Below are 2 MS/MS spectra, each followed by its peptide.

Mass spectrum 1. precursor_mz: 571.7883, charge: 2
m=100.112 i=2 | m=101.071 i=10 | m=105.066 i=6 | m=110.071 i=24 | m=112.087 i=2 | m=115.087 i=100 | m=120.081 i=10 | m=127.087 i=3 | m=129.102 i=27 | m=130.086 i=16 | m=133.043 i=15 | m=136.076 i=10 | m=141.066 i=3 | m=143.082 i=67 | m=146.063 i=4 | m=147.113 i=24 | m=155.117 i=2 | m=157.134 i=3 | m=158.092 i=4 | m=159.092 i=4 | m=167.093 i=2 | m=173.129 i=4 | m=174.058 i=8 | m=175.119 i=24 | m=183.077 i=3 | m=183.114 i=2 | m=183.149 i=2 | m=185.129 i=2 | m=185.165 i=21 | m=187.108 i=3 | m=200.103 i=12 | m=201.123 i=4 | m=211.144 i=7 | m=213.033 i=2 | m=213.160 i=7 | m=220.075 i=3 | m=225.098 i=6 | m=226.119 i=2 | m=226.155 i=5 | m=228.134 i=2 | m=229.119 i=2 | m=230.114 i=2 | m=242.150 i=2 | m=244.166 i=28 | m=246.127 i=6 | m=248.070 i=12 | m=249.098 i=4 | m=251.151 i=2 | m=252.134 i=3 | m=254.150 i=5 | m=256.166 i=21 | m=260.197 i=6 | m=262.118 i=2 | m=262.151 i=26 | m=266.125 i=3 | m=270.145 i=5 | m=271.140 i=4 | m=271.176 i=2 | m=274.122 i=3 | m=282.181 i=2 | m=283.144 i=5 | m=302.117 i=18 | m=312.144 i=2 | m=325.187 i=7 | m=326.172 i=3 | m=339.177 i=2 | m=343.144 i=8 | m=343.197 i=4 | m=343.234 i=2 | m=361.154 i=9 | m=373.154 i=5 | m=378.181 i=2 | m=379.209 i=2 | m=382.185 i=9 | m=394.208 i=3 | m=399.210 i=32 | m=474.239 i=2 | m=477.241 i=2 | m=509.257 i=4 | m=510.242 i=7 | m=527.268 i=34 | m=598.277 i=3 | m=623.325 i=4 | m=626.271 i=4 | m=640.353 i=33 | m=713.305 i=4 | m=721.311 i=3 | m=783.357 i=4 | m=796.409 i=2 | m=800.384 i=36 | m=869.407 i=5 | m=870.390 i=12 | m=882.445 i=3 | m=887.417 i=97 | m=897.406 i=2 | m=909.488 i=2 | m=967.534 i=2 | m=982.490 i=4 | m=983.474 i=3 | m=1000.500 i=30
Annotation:
175.119: y1
262.151: y2
399.210: y3
527.268: y4
640.353: y5
800.384: y6
887.417: y7
1000.500: y8
143.082: b1
256.166: b2
343.197: b3
158.092: y1-NH3
382.185: y3-NH3
509.257: y4-H2O
510.242: y4-NH3
623.325: y5-NH3
783.357: y6-NH3
869.407: y7-H2O
870.390: y7-NH3
982.490: y8-H2O
983.474: y8-NH3
325.187: b3-H2O
115.087: a1
173.129: internal LS-CO
183.114: internal LS-H2O
201.123: internal LS
220.075: internal SC(cam)-CO
225.098: internal HS
242.150: internal LQ
246.127: internal C(cam)L-CO
248.070: internal SC(cam)
266.125: internal QH
274.122: internal C(cam)L
343.144: internal LSC(cam)-H2O
361.154: internal LSC(cam)
379.209: internal LQH
474.239: internal LSC(cam)L
101.071: immonium Q
110.071: immonium H
112.087: immonium R-NH3
133.043: immonium C(cam)
Best candidate: (carb)-VLSC(cam)LQHSR (firm, 99%)
Modifications: carbamylation on the N-terminus and carbamidomethylation on C4; Calculated mass: 1141.5662 Da; Mass error: -3.7 ppm; Share of listed intensity explained: 67%

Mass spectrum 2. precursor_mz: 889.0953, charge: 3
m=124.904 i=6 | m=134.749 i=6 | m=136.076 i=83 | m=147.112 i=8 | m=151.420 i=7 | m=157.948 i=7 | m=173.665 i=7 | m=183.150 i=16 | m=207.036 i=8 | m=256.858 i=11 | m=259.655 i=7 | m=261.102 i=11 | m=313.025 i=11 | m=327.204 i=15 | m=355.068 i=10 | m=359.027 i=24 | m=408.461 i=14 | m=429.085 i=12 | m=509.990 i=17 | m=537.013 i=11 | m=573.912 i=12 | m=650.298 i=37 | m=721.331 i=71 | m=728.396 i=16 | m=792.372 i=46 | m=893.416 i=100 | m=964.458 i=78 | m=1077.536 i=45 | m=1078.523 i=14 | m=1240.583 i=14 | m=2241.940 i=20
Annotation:
147.112: y1
650.298: y6
721.331: y7
792.372: y8
893.416: y9
964.458: y10
1077.536: y11
1240.583: y12
136.076: immonium Y
Best candidate: SGPITSIAFSENGYYLATAADDSSVK picked at isotope +1 (good, 90%)
Modifications: none; Calculated mass: 2663.2603 Da; Share of listed intensity explained: 65%

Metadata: The sample was prepared from Homo sapiens. Method used for fragmentation: HCD.